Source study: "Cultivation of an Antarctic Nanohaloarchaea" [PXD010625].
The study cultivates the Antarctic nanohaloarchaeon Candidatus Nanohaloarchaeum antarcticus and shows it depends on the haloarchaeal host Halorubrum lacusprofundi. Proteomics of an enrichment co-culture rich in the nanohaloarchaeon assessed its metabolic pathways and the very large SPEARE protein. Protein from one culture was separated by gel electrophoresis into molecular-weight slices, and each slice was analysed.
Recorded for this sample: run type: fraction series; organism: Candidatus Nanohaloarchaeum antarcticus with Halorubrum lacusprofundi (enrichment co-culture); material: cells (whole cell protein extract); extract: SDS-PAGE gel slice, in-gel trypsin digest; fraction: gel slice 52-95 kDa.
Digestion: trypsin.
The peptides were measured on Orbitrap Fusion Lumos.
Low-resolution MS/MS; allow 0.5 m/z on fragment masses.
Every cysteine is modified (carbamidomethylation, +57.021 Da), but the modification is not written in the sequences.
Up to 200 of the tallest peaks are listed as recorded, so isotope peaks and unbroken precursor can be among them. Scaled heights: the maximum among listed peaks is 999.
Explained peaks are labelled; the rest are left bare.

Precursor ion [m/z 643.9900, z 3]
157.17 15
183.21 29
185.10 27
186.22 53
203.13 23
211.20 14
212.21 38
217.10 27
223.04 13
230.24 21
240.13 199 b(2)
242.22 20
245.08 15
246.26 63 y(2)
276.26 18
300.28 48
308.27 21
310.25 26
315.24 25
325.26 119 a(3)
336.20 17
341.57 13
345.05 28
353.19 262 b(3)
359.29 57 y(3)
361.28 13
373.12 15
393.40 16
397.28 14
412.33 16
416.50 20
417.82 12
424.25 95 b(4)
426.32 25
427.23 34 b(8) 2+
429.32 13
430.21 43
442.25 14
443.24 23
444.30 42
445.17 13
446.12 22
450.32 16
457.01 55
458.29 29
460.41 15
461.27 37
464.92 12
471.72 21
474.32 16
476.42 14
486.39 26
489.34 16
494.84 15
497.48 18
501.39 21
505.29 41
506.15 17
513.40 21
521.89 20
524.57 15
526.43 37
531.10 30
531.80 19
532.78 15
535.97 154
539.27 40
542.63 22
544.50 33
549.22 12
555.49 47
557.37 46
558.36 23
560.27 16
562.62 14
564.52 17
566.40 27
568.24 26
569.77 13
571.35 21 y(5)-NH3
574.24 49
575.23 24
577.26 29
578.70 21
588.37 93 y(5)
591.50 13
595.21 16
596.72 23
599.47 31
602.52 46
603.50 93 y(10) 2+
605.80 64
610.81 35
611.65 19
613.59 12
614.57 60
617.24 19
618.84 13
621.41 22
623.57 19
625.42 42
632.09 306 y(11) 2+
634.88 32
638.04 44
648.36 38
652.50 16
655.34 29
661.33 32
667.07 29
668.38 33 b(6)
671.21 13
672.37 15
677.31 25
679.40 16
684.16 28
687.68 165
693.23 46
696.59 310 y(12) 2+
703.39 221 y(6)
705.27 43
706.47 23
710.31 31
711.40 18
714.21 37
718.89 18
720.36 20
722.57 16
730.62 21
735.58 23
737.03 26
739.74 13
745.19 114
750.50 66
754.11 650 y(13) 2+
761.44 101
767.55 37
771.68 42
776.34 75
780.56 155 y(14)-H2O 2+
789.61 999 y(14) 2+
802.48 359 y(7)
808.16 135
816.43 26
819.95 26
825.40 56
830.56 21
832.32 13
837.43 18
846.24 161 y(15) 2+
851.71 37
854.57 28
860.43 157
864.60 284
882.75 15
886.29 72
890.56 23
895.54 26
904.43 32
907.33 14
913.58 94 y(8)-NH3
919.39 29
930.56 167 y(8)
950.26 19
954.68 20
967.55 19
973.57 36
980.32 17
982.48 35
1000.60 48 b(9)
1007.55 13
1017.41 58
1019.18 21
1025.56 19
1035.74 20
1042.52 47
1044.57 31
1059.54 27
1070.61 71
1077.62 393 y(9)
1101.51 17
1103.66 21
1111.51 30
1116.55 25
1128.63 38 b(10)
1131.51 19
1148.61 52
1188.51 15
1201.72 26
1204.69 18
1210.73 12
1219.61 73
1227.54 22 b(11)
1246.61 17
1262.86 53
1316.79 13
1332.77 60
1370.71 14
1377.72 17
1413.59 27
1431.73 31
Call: (pyro)-QQIADEGKFQVDNDLVK
Chance of being right: 99%
Other candidates: none
Chemical formula: C84H132N22O30
Calculated mass: 1928.9480 Da
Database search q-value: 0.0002
Neutral mass: 1928.948 Da